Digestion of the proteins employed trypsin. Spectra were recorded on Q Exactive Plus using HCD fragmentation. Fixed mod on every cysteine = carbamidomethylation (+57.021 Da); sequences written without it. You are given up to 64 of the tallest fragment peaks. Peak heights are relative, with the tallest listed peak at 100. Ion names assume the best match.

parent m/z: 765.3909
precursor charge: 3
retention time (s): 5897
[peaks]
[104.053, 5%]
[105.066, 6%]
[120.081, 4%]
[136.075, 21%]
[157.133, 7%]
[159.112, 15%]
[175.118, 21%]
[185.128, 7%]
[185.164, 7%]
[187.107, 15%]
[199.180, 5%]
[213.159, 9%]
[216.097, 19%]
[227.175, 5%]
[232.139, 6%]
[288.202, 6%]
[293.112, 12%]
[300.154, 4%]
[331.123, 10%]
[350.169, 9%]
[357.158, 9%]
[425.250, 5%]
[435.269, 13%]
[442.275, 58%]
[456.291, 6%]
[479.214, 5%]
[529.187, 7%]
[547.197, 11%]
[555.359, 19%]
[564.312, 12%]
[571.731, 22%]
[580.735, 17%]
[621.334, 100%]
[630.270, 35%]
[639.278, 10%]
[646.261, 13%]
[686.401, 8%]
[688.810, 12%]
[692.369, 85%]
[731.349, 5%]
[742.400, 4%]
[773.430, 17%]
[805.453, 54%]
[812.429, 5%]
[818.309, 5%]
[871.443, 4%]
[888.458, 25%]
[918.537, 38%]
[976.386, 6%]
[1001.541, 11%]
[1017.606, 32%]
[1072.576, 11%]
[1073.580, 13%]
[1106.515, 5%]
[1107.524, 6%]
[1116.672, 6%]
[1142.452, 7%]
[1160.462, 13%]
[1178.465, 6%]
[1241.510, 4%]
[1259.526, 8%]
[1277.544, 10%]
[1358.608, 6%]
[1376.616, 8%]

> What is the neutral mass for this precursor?
Subtract 1.00728 from the m/z and multiply the result by 3: 2293.151 Da.

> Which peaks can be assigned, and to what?
y1 175.118, y2 288.202, y3 435.269, y4 564.312, y5 621.334, y6 692.369, y7 805.453, y8 918.537, y9 1017.606, y10 1116.672, b2 216.097, b3 331.123, b5 547.197, b6 646.261, b8 818.309, b10 976.386, b13 1277.544, b14 1376.616, b5-H2O 529.187, b12-H2O 1160.462, b13-H2O 1259.526, b14-H2O 1358.608, int(LA-CO) 157.133, int(LA) 185.128, int(VL-CO) 185.164, int(LL-CO) 199.180, int(VL) 213.159, int(LL) 227.175, imm. F 120.081

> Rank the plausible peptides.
{"SQDSEVGDGTTTVVLLAGEFLR": "very high"}

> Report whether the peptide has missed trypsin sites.
The peptide contains none.

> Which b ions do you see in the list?
b2, b3, b5, b6, b8, b10, b13 and b14.

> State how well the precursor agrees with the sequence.
Calculated m/z: 765.3885; error: +3.1 ppm.